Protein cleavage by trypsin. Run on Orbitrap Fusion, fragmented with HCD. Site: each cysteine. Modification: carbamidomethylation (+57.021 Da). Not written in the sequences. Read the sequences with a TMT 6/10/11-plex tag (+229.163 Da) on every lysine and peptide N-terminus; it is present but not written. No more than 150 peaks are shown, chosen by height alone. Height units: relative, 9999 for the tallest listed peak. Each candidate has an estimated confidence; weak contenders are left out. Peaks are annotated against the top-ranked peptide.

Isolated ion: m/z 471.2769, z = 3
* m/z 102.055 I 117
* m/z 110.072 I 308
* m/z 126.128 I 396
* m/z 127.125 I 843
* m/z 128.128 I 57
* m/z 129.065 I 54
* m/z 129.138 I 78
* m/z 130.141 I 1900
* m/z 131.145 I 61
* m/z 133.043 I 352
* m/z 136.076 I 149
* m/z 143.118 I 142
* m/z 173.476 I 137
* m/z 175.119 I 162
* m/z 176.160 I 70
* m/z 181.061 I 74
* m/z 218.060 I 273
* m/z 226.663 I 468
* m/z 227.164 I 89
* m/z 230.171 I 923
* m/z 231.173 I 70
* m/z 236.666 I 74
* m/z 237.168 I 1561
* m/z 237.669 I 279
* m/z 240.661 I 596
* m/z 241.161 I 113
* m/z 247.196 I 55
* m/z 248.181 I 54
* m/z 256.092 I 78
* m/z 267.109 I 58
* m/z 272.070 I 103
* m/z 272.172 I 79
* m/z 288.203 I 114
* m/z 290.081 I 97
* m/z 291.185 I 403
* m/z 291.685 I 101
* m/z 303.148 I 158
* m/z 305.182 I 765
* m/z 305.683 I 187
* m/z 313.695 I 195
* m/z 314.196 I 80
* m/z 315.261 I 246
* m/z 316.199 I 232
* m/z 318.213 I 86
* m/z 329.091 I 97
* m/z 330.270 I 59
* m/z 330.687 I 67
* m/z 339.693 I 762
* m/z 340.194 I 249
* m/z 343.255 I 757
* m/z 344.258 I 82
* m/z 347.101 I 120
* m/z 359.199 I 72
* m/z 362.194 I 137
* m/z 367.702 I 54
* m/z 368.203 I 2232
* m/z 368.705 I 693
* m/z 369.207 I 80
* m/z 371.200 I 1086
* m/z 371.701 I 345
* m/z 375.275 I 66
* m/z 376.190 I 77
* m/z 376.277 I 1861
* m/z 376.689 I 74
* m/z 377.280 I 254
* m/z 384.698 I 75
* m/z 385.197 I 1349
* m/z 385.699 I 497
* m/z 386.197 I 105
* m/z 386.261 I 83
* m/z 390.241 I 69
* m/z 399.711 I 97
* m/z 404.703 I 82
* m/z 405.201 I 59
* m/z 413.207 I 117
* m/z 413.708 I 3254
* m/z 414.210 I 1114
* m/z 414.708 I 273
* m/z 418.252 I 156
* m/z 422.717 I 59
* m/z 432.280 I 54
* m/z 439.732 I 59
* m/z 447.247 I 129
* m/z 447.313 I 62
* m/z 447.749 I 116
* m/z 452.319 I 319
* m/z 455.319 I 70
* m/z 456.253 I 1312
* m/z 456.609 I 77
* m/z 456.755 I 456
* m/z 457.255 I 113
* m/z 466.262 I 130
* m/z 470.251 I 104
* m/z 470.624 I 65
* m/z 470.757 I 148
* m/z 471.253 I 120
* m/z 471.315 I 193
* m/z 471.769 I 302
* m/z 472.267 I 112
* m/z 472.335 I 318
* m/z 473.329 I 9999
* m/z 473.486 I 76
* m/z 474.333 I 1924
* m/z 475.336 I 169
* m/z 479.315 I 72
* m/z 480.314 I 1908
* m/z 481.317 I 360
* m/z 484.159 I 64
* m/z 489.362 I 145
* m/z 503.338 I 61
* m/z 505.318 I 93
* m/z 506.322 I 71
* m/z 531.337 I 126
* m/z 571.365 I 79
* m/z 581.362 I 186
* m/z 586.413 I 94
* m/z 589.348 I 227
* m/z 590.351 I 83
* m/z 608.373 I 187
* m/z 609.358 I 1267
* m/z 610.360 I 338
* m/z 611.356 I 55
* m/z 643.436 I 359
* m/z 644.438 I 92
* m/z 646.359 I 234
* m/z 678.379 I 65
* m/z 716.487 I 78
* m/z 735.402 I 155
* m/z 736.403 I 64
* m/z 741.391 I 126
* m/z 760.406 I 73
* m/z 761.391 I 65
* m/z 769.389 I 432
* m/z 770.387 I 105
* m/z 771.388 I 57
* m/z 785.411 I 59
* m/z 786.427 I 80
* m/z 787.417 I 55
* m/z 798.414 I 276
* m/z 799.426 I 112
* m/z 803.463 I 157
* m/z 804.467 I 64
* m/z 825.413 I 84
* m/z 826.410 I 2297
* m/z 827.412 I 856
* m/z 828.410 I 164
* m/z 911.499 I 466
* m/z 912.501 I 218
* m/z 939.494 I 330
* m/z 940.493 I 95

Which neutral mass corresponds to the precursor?
1410.809 Da, found by subtracting 1.00728 from the m/z and multiplying the difference by 3.

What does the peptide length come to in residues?
Length: 8 residues.

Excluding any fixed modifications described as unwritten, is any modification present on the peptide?
None.

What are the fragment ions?
376.277,y1 +K
473.329,y2 +P
237.168,y2^2
586.413,y3 +I
643.436,y4 +G
803.463,y5 +C
343.255,b1 +L
480.314,b2 +H
240.661,b2^2
609.358,b3 +E
305.182,b3^2
769.389,b4 +C
385.197,b4^2
826.410,b5 +G
413.708,b5^2
939.494,b6 +I
455.319,y2-H2O
376.190,b4-H2O^2
404.703,b5-H2O^2
315.261,a1
452.319,a2
581.362,a3
741.391,a4
798.414,a5
911.499,a6
218.060,int CG
267.109,int HE
272.070,int EC-H2O
290.081,int EC
329.091,int ECG-H2O
347.101,int ECG
484.159,int HECG
102.055,Imm-E
110.072,Imm-H
133.043,Imm-C(cam)
230.171,tag ion
126.128,reporter
127.125,reporter
128.128,reporter
129.138,reporter
130.141,reporter
131.145,reporter
231.173,tag ion 13C
237.669,y2^2 13C
241.161,b2^2 13C
305.683,b3^2 13C
344.258,b1 13C
376.689,b4-H2O^2 13C
377.280,y1 13C
385.699,b4^2 13C
386.197,b4^2 13C2
405.201,b5-H2O^2 13C
414.210,b5^2 13C
414.708,b5^2 13C2
474.333,y2 13C
475.336,y2 13C2
481.317,b2 13C
610.360,b3 13C
644.438,y4 13C
770.387,b4 13C
771.388,b4 13C2
804.467,y5 13C
827.412,b5 13C
828.410,b5 13C2
912.501,a6 13C
940.493,b6 13C

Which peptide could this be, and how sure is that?
LHECGIPK, very strong

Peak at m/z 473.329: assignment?
It is y2 at m/z 473.329: the last 2 residues (PK), charge 1+.

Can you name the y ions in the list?
y1, y2, y3, y4 and y5.

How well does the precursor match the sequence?
The calculated m/z is 471.2759, so the error is +2.1 ppm.

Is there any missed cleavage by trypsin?
None were missed.